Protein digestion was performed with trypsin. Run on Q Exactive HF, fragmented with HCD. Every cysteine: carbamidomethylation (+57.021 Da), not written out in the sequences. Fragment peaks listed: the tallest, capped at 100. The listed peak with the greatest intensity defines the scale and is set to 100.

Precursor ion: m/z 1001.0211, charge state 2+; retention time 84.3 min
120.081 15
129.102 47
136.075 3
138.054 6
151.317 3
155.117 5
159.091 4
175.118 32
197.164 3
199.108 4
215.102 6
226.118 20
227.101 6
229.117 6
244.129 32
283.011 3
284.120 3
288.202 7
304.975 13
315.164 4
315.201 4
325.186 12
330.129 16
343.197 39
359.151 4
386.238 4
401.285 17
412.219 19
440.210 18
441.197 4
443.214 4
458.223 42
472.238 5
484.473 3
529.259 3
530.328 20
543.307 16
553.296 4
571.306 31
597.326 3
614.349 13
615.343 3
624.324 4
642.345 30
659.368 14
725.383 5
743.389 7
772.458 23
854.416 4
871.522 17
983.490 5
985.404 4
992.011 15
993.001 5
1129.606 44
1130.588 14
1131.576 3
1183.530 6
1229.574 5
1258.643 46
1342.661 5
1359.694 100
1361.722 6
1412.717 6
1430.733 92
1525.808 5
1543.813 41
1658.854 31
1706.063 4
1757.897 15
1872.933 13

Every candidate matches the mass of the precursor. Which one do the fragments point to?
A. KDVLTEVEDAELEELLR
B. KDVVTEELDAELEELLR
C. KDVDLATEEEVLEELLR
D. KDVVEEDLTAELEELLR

The answer is C.

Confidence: secure, 99%
Identified fragments: 175.118 (y1) | 288.202 (y2) | 401.285 (y3) | 530.328 (y4) | 659.368 (y5) | 772.458 (y6) | 871.522 (y7) | 1129.606 (y9) | 1258.643 (y10) | 1359.694 (y11) | 1430.733 (y12) | 1543.813 (y13) | 1658.854 (y14) | 1757.897 (y15) | 1872.933 (y16) | 244.129 (b2) | 343.197 (b3) | 458.223 (b4) | 571.306 (b5) | 642.345 (b6) | 743.389 (b7) | 1229.574 (b11) | 1342.661 (b12) | 1412.717 (y12-18) | 1525.808 (y13-18) | 226.118 (b2-18) | 227.101 (b2-17) | 325.186 (b3-18) | 440.210 (b4-18) | 441.197 (b4-17) | 553.296 (b5-18) | 725.383 (b7-18) | 854.416 (b8-18) | 315.201 (a3) | 614.349 (a6) | 992.011 (prec-18^2) | 215.102 (int. DV) | 229.117 (int. DL) | 330.129 (int. DVD) | 443.214 (int. DVDL)